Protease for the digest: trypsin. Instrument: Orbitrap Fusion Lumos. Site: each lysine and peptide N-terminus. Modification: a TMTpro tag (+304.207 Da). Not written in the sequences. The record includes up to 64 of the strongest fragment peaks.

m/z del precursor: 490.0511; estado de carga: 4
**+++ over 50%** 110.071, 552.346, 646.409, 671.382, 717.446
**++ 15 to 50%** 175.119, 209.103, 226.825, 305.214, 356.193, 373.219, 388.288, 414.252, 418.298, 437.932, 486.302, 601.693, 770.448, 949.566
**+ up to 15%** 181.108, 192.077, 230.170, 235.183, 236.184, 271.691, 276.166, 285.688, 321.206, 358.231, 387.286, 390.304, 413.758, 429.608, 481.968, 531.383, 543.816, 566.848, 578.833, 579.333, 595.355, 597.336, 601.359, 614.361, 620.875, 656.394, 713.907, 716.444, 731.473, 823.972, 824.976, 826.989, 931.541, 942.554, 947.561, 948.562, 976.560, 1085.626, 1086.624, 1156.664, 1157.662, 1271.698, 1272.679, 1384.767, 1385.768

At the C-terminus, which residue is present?
It is arginine (R).

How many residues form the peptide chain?
Residues: 12.

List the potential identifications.
LLDAHKGQLPTR
Confidence: 0.99
Other candidates: none

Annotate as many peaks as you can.
m/z 110.07: immonium H
m/z 175.12: y1
m/z 181.11: int(AH-CO)
m/z 209.10: int(AH)
m/z 276.17: y2
m/z 305.21: cleaved tag
m/z 356.19: y3-NH3
m/z 373.22: y3
m/z 390.30: a1
m/z 414.25: y8+++
m/z 418.30: b1
m/z 429.61: b6+++
m/z 437.93: y9+++
m/z 486.30: y4
m/z 531.38: b2
m/z 552.35: y7++
m/z 597.34: y5-NH3
m/z 614.36: y5
m/z 620.88: y8++
m/z 646.41: b3
m/z 656.39: y9++
m/z 671.38: y6
m/z 713.91: y10++
m/z 717.45: b4
m/z 731.47: int(KGQL)
m/z 770.45: y11++

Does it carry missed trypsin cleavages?
1 missed: after K6.

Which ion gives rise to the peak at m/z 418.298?
The annotation at m/z 418.298 is b1, which stands for the first residue (L), charge 1+.

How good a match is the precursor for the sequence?
The computed m/z is 490.0514; the error is therefore -0.7 ppm.